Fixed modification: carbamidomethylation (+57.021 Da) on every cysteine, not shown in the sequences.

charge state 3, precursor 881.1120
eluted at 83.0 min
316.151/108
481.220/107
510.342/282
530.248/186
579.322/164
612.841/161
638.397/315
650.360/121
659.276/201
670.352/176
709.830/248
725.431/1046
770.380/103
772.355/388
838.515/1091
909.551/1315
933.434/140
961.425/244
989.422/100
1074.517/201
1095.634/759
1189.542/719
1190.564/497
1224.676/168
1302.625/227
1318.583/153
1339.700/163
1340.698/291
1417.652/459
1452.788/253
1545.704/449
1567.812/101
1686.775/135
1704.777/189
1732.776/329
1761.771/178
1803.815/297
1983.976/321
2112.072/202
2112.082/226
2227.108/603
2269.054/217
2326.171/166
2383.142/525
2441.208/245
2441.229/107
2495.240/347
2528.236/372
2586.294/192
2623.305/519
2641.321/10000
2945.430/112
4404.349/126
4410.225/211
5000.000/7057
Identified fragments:
- 510.342: y4
- 638.397: y5 +Q
- 725.431: y6 +S
- 838.515: y7 +L
- 909.551: y8 +A
- 1095.634: y9 +W
- 1224.676: y10 +E
- 612.841: y10++
- 1339.700: y11 +D
- 670.352: y11++
- 1452.788: y12 +I
- 1567.812: y13 +D
- 1983.976: y17
- 2112.082: y18 +K
- 2227.108: y19 +D
- 2326.171: y20 +V
- 2441.208: y21 +D
- 2528.236: y22 +S
- 316.151: b3 +LSD
- 530.248: b5 +VD
- 961.425: b9
- 481.220: b9++
- 1074.517: b10 +L
- 1189.542: b11 +D
- 1302.625: b12 +I
- 1417.652: b13 +D
- 1732.776: b15 +EW
- 1803.815: b16 +A
- 2269.054: b20
- 933.434: a9
- 1704.777: a15
- 2641.321: precursor
Peptide: LSDVDKDGMLDIDEWALSQHLIK
Confidence: near certain, 99%
Alternatives: none close
Elemental formula: C116H185N29O39S | Calculated mass: 2640.3105 Da | Mass error: +1.4 ppm | Share of listed intensity explained: 63% | Bond coverage: 18 of 22 | Precursor neutral mass: 2640.314 Da | Order taken from the database: D7-M9, L21-K23

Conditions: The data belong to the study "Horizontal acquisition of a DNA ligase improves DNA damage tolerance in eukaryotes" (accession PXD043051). This one is from Adineta vaga. Sample conditions: material: whole animal soluble protein extract. Digestion: trypsin. The experiment used timsTOF Pro as its mass spectrometer.